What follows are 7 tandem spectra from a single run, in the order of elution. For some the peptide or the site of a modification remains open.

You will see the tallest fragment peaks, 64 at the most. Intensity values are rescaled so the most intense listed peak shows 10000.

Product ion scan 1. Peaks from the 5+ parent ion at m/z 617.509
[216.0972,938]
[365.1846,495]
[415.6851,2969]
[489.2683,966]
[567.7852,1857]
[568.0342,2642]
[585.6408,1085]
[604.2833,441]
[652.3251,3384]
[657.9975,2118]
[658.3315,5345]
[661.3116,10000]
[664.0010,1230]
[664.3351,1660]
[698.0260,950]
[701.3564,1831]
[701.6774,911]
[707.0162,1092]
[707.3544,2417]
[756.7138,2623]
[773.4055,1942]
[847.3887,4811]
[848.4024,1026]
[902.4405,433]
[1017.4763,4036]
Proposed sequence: QGVLKNPHSFINTTPHMSFVWGDDNIK picked at isotope +1, 55%
Identified fragments:
y4: 489.2683
y6: 661.3116
y7: 847.3887
b18+++: 664.0010
y7-NH3++: 415.6851
b18+++ iso1: 664.3351

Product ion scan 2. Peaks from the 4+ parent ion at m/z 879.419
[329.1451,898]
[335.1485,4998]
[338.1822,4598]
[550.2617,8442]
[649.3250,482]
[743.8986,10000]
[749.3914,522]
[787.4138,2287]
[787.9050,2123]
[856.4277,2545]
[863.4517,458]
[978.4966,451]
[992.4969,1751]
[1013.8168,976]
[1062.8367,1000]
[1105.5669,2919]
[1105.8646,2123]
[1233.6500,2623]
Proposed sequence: AQEFTTYKDGQSAMMIHVLQGERELISDC(cam)R picked at isotope +1, 60%
Identified fragments:
y2: 335.1485
y13++: 787.9050
y14++: 856.4277
y16++: 978.4966
b3: 329.1451

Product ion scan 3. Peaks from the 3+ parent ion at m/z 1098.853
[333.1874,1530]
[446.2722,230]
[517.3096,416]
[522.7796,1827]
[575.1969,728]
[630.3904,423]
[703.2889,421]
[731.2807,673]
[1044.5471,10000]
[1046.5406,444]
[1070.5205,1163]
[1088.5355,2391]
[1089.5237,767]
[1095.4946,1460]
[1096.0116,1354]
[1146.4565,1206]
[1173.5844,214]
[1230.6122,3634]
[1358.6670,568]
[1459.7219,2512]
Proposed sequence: EVGSVGQFAGGVPAM(ox)C(cam)DGVTQGEPGMELAIASR picked at isotope +1, 85%
PTMs: oxidation on M15 and carbamidomethylation on C16
Chemical formula: C137H221N39O49S3
Explained intensity: 78%
From protein: Phosphogluconate dehydratase (edd, Q88P43)
Taxon: Pseudomonas putida
Order taken from the database: E1-V12, P13-V19, P24-E27, A31-R33
Identified fragments:
y3: 333.1874
y4: 446.2722
y5: 517.3096
y6: 630.3904
y10: 1044.5471
y10++: 522.7796
y11: 1173.5844
y12: 1230.6122
y13: 1358.6670
y14: 1459.7219
b12: 1088.5355
b12-H2O: 1070.5205

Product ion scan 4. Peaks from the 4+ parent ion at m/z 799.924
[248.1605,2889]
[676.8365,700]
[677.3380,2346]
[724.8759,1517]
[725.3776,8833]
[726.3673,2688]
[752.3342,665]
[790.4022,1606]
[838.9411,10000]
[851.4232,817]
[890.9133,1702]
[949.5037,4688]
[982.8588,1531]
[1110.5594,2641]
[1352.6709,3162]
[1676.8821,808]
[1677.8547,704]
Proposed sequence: HHNTYVVNLNNLVPGTEFEGKTLEEIVK picked at isotope +2, 50%
Identified fragments:
y14++: 790.4022
y15: 1676.8821
y15++: 838.9411
b6: 752.3342
b7: 851.4232

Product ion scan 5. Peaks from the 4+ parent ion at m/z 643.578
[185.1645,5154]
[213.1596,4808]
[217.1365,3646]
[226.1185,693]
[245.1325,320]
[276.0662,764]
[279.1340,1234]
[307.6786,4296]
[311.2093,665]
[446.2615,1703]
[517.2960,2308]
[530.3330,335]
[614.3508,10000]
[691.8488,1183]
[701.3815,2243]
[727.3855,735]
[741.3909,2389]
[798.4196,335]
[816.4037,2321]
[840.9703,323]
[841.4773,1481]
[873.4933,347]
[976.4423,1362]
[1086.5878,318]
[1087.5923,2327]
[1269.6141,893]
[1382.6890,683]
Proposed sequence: VLMDLKKDFEYVIC(cam)DSPAGIEK picked at isotope +1, 85%
PTMs: carbamidomethylation on C14
Chemical formula: C115H184N26O36S2
Explained intensity: 83%
From protein: Septum site-determining protein MinD (minD, Q88M42)
Taxon: Pseudomonas putida
Order taken from the database: V1-L2, M3-Y11, G19-K22
Identified fragments:
y4: 446.2615
y5: 517.2960
y6: 614.3508
y6++: 307.6786
y7: 701.3815
y8: 816.4037
y9: 976.4423
b2: 213.1596
b11: 1382.6890
b11++: 691.8488
b12++: 741.3909
a2: 185.1645
int(LM-CO): 217.1365
int(PAG): 226.1185
int(LM): 245.1325
int(C(cam)D): 276.0662

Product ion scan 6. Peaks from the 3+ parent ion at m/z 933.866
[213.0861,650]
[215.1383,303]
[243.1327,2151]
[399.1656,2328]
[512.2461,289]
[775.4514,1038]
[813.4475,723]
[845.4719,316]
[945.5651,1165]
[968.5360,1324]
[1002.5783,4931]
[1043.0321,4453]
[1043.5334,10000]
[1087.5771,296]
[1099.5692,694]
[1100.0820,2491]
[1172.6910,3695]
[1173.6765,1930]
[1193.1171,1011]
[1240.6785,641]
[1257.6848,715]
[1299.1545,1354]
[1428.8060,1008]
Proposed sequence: LELFDKVNQLGIGAQGLGGLTTVLDVK picked at isotope +1, 90%
PTMs: none
Chemical formula: C126H212N32O39
Explained intensity: 40%
From protein: Fumarate hydratase class I (PP_0897, Q88PF3)
Taxon: Pseudomonas putida
Order taken from the database: L1-E2, L3-V7, N8-Q9, L10-G11, G13-Q15, G16-L17, G19-L20, T21-K27
Identified fragments:
y7: 775.4514
y9: 945.5651
y10: 1002.5783
y12: 1172.6910
y15: 1428.8060
b2: 243.1327
b7: 845.4719
b9: 1087.5771
b11: 1257.6848
y20-H2O++: 968.5360
b11-NH3: 1240.6785
a2: 215.1383

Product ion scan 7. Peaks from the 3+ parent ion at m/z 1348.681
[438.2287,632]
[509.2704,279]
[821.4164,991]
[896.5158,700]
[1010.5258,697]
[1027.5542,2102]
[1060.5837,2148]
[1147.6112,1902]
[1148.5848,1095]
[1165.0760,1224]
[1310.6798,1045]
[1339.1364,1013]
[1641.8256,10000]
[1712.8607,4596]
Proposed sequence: QGDQIKLIMPGN(deam)ITFATDSANIAPSFYSPLNNLAGSFK picked at isotope +2, 25% / QGDQIKLIMPGNITFATDSANIAPSFYSPLNNLAGSFK picked at isotope +3, 20% / QGDQIKLIMPGNITFATDSAN(deam)IAPSFYSPLNNLAGSFK picked at isotope +2, 10%
Either deamidation, or the instrument picked a heavier isotope.
Identified fragments, assuming the first:
y4: 438.2287
y5: 509.2704
y10: 1060.5837
y11: 1147.6112
y12: 1310.6798
y15: 1641.8256
y15++: 821.4164
y16: 1712.8607
b8: 896.5158
b9: 1027.5542
b9-NH3: 1010.5258

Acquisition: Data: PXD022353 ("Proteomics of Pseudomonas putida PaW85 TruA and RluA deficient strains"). The sample was prepared from Pseudomonas putida KT2440. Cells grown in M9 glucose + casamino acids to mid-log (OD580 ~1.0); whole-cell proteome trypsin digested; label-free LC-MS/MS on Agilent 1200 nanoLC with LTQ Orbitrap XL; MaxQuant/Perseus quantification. Conditions of this sample: strain: PaW85 (KT2440 isogenic); material: whole cells; genotype: rluA deletion; medium: M9 glucose + casamino acids; time: mid-log phase. Proteins were digested with trypsin. Tandem mass spectra were obtained on LTQ Orbitrap XL.